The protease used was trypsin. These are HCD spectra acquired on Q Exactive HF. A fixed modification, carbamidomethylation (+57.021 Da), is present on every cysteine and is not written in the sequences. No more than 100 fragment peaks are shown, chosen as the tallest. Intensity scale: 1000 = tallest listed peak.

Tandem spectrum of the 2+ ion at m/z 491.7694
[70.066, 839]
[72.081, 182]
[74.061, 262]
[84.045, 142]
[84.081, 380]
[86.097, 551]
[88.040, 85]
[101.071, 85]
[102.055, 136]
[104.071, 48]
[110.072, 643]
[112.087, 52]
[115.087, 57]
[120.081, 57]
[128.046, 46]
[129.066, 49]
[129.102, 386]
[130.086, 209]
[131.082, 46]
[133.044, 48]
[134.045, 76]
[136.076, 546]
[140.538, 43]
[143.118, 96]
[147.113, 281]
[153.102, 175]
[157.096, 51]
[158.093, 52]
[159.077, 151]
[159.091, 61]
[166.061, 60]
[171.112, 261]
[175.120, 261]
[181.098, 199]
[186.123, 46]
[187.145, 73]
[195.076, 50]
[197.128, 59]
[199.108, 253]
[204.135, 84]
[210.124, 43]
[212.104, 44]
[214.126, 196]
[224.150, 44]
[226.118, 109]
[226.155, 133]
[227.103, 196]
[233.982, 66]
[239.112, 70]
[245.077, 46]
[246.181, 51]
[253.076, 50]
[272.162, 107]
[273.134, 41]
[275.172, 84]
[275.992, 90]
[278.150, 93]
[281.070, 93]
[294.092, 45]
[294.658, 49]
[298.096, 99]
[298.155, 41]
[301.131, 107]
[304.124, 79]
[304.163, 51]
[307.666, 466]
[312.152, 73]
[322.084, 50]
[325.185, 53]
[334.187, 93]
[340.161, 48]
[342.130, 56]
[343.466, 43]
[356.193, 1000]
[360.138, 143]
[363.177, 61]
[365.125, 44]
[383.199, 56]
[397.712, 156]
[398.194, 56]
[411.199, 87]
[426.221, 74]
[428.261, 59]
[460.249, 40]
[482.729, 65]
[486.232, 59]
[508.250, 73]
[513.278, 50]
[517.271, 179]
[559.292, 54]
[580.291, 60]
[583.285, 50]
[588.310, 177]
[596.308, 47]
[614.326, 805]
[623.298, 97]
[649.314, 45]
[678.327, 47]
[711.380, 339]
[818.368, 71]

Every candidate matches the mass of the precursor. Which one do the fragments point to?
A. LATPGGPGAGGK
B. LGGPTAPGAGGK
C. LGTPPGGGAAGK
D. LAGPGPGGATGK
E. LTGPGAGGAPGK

C (LGTPPGGGAAGK). b and y ions with a match: 2 for A, 4 for B, 11 for C, 2 for D and 7 for E.

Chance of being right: 99%
Peak annotations:
- 70.066: imm. P
- 74.061: imm. T
- 84.081: imm. K-NH3
- 86.097: imm. L/I
- 101.071: GA-CO internal
- 129.066: GA internal
- 129.102: y1-H2O+
- 130.086: y1-NH3+
- 131.082: GT-CO internal
- 143.118: a2+
- 147.113: y1+
- 153.102: b2-H2O+
- 159.077: GT internal
- 171.112: b2+
- 181.098: TP-H2O internal
- 186.123: y2-H2O+
- 199.108: TP internal
- 204.135: y2+
- 212.104: PGG internal
- 272.162: b3+
- 275.172: y3+
- 307.666: y8++
- 340.161: PGGGA internal
- 356.193: y9++
- 397.712: y10-H2O++
- 411.199: PGGGAA internal
- 426.221: y11-H2O++
- 460.249: y6+
- 517.271: y7+
- 614.326: y8+
- 711.380: y9+